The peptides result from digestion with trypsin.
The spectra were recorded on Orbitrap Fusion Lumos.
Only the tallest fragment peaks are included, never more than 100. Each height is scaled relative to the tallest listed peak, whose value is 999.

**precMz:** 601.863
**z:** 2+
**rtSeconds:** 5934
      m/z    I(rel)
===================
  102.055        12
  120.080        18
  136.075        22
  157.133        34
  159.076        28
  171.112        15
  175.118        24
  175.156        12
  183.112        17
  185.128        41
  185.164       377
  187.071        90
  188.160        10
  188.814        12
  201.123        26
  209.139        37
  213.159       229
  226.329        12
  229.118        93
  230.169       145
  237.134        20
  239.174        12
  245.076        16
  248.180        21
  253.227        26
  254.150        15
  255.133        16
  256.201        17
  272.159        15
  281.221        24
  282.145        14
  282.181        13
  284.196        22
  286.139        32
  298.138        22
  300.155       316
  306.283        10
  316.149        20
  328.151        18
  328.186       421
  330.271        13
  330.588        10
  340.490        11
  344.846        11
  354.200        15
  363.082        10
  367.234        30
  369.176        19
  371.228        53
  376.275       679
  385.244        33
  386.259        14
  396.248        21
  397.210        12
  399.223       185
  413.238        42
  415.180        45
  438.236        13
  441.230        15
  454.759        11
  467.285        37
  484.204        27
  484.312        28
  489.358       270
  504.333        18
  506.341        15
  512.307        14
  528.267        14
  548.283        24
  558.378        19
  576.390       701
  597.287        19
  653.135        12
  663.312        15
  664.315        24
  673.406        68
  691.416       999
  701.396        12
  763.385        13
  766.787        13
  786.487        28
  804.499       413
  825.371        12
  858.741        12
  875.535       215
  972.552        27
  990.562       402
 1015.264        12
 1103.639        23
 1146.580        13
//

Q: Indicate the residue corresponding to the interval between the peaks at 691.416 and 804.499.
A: The gap comes to 113.083. The residue that fits is leucine or isoleucine (L/I), residue mass 113.084.

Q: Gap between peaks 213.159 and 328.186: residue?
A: The distance between the peaks is 115.027, which fits the residue mass of aspartate (D), 115.027.

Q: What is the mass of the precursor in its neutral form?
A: 1201.711 Da, obtained as 2 × (m/z − 1.00728).

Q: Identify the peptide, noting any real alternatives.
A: VLDALDSIK(tmt)
Match confidence: very strong, 99%
Other contenders: -

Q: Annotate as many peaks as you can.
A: 157.133 -> internal AL-CO, 159.076 -> internal DA-CO, 183.112 -> internal SI-H2O, 185.128 -> internal AL, 185.164 -> a2, 187.071 -> internal DA, 201.123 -> internal SI, 213.159 -> b2, 229.118 -> internal LD, 230.169 -> whole tag, 298.138 -> internal LDS-H2O, 300.155 -> internal LDA, 316.149 -> internal LDS, 328.186 -> b3, 371.228 -> a4, 376.275 -> y1, 399.223 -> b4, 413.238 -> internal LDAL, 415.180 -> internal DALD, 484.312 -> a5, 489.358 -> y2, 512.307 -> b5, 558.378 -> y3-H2O, 576.390 -> y3, 673.406 -> y4-H2O, 691.416 -> y4, 786.487 -> y5-H2O, 804.499 -> y5, 875.535 -> y6, 972.552 -> y7-H2O, 990.562 -> y7, 1103.639 -> y8